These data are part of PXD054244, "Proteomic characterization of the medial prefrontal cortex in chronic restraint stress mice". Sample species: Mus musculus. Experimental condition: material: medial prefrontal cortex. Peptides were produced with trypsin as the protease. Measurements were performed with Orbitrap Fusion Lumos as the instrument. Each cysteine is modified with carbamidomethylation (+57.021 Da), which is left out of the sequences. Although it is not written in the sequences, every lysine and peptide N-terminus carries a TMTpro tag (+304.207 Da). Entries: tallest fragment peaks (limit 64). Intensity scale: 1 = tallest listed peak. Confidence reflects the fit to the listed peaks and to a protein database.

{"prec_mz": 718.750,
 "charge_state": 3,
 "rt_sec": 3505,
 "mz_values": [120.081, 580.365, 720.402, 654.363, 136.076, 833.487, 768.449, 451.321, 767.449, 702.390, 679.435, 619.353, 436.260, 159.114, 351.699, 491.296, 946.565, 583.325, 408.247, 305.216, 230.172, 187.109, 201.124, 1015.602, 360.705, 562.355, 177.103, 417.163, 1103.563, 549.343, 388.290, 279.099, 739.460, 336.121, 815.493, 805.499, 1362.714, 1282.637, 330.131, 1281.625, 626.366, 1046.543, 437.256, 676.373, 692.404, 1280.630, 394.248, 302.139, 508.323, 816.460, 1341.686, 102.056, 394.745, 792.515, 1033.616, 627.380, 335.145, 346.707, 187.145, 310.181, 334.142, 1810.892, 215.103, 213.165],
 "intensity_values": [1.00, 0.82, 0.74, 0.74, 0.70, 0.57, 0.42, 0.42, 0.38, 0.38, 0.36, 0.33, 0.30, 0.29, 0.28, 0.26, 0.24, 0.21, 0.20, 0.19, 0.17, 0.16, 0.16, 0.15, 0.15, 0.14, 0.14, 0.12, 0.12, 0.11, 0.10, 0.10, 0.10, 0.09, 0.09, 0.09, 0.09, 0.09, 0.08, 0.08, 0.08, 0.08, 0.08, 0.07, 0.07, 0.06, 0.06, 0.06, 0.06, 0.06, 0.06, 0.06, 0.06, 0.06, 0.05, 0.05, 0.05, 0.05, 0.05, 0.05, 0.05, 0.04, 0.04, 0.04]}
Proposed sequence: WQTLLSVDDLVEK
Match confidence: 99%
Modifications: only the fixed ones | Share of listed intensity explained: 50% | Bond coverage: 10 of 12 | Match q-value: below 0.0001 | Protein's organism: Mus musculus | Observed mass: 2153.228 Da | Stretches of unproven order: V7-D9
Peak assignments: 102.056 E immonium | 159.114 int. SV-28 | 187.109 int. SV | 201.124 int. LS | 215.103 int. VD | 305.216 intact tag | 330.131 int. VDD | 417.163 int. SVDD | 451.321 y1 | 491.296 b1 | 562.355 y2-18 | 580.365 y2 | 619.353 b2 | 679.435 y3 | 692.404 a3 | 702.390 b3-18 | 720.402 b3 | 768.449 y11^2 | 792.515 y4 | 816.460 b4-17 | 833.487 b4 | 946.565 b5 | 1015.602 b6-18 | 1033.616 b6 | 1362.714 b9